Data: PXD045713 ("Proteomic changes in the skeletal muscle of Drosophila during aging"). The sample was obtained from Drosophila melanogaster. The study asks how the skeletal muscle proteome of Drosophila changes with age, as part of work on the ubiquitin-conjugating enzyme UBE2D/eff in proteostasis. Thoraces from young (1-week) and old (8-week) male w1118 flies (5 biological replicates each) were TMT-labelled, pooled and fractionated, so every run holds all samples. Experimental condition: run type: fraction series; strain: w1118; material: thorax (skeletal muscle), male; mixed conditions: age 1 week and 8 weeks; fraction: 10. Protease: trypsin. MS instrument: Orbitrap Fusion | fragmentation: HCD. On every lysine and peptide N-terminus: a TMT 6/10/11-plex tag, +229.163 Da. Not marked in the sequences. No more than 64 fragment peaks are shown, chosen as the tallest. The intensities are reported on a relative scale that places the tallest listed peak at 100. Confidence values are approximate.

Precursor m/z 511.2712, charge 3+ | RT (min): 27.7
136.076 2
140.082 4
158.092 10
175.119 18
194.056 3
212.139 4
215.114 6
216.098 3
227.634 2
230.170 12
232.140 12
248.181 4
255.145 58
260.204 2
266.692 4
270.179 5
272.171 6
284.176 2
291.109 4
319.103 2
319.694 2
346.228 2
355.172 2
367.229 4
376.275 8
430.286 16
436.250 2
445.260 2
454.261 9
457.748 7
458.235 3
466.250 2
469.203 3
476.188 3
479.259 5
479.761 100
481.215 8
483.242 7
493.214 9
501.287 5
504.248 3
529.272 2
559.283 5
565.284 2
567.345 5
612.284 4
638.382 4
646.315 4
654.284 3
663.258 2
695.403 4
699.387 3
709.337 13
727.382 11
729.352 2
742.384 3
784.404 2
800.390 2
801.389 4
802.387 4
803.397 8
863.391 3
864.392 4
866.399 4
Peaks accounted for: y1-NH3+ (158.09) | y1+ (175.12) | b2++ (227.63) | cleaved tag (230.17) | b3++ (284.18) | b4++ (319.69) | y6++ (355.17) | b1+ (367.23) | b2-H2O+ (436.25) | b2+ (454.26) | y4+ (483.24) | b3+ (567.35) | y5+ (612.28) | b4+ (638.38) | b5+ (695.40) | y6+ (709.34)
Top candidate: HSLAGQPEGHNR
Certainty: 99%
Formula: C61[13C]4H103N22[15N]O20; Intensity explained: 22%; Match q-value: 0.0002; Protein match: Bloated, isoform D (blo, B7YZT7); Residues: 987-998; Organism: Drosophila melanogaster; Order taken from the database: G9-N11